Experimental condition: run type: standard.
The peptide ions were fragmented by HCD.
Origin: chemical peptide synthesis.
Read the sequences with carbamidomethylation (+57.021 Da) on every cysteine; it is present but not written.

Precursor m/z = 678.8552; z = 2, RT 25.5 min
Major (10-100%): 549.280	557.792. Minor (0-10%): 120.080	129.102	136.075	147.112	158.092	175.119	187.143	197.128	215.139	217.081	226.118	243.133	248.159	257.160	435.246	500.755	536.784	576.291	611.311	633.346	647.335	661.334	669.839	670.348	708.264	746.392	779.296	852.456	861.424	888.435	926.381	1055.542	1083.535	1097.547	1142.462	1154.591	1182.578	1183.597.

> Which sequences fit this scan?
LEPRDVAACAVR
Certainty: almost certain, 99%

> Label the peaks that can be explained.
557.79 y10++, 549.28 y10-NH3++, 175.12 y1+, 861.42 y8+, 1097.55 y10-NH3+, 215.14 a2+, 670.35 parent-NH3++, 746.39 y7+, 647.34 y6+, 669.84 parent-H2O++, 1083.54 b10+, 243.13 b2+, 1182.58 b11+, 1154.59 a11+, 611.31 b5+, 852.46 b8+, 500.76 y9-NH3++, 576.29 y5+, 158.09 y1-NH3+, 257.16 y2-NH3+